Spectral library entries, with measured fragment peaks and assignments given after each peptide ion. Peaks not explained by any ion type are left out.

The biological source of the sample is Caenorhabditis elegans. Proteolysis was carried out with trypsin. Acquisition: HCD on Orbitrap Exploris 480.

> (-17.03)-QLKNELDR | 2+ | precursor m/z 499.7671
646.3124	100.0 y5
491.2526	81.2 p-NH3++
175.1178	63.9 y1
532.2684	57.7 y4
403.2261	33.8 y3
387.7065	32.7 y6++
197.1275	28.5 a2
629.2896	17.1 y5-NH3
290.1440	16.7 y2
379.1917	15.0 y6-NH3++
201.1222	12.3 int LD-CO
450.2324	12.3 b4-NH3
467.2582	11.1 b4
774.3986	10.8 y6
514.2605	8.5 y4-H2O
596.3003	6.5 b5
579.2775	5.2 b5-NH3
229.1162	5.2 int LD
325.2204	5.1 a3
158.0916	4.7 y1-NH3
Conf.: confident

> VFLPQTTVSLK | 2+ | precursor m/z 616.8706
873.4988	100.0 y8
247.1428	86.0 b2
437.2533	67.4 y8++
219.1480	57.4 a2
120.0801	22.2 immonium F
986.5824	18.1 y9
493.7948	14.3 y9++
648.3889	11.8 y6
776.4467	9.2 y7
226.1177	8.5 int PQ
428.7441	6.0 y8-NH3++
147.1116	5.5 y1
360.2266	4.5 b3
129.1012	4.4 y1-H2O
347.2273	4.3 y3
327.1650	4.0 int PQT
173.1274	3.5 int TV-CO
527.2794	3.2 int PQTTV
428.2485	2.8 y8-H2O++
547.3403	2.7 y5
183.1486	2.5 int LP-CO
1133.6571	2.5 y10
446.2958	2.2 y4
233.1640	2.0 int FL-CO
614.3080	1.9 int PQTTVS
130.0852	1.8 y1-NH3
759.4172	1.7 y7-NH3
309.1550	1.4 int PQT-H2O
211.1425	1.4 int LP
260.1967	1.4 y2
261.1588	1.3 int FL
379.7237	1.2 y7-H2O++
201.1236	1.1 int TV
758.4333	1.0 y7-H2O
Conf.: probable

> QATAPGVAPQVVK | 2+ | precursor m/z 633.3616
129.1015	100.0 y1-H2O
894.5356	66.4 y9
570.3566	20.5 y5
447.7716	18.3 y9++
624.3566	15.8 p-H2O++
200.1019	15.3 b2
354.1750	13.3 b4-H2O
641.3932	11.9 y6
624.8481	11.9 p-NH3++
1066.6213	11.8 y11
283.1381	11.1 b3-H2O
172.1071	10.9 a2
797.4825	9.8 y8
301.1488	9.5 b3
965.5731	9.3 y10
284.1204	9.2 b3-NH3
325.1852	7.2 int PQV
182.0912	6.0 b2-H2O
147.1120	5.6 y1
372.1864	4.4 b4
246.1792	4.2 y2
226.1181	4.0 int APG
355.1649	3.6 b4-NH3
607.3154	3.6 b7-H2O
183.0763	3.5 b2-NH3
678.3529	3.4 b8-H2O
903.4651	2.6 b10-H2O
740.4593	2.6 y7
550.2989	2.6 int PGVAPQ
130.0861	2.4 y1-NH3
424.2547	2.4 int PQVV
254.1486	2.4 int PGV
327.1669	2.2 int TAPG
483.2927	1.9 y10++
345.2469	1.9 y3
396.2224	1.8 int VAPQ
Conf.: confident

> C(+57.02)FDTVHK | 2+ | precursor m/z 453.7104
280.1094	100.0 a2
284.1704	94.8 y2
599.3123	90.1 y5
133.0425	71.5 a1
129.1013	60.6 y1-H2O
147.1120	54.3 y1
266.1601	45.1 y2-H2O
130.0860	35.1 y1-NH3
746.3788	30.5 y6
484.2844	30.2 y4
120.0806	28.7 immonium F
445.1949	22.8 p-NH3++
581.3022	16.9 y5-H2O
308.1033	12.2 b2
383.2368	10.9 y3
605.2404	10.5 b5-H2O
Conf.: confident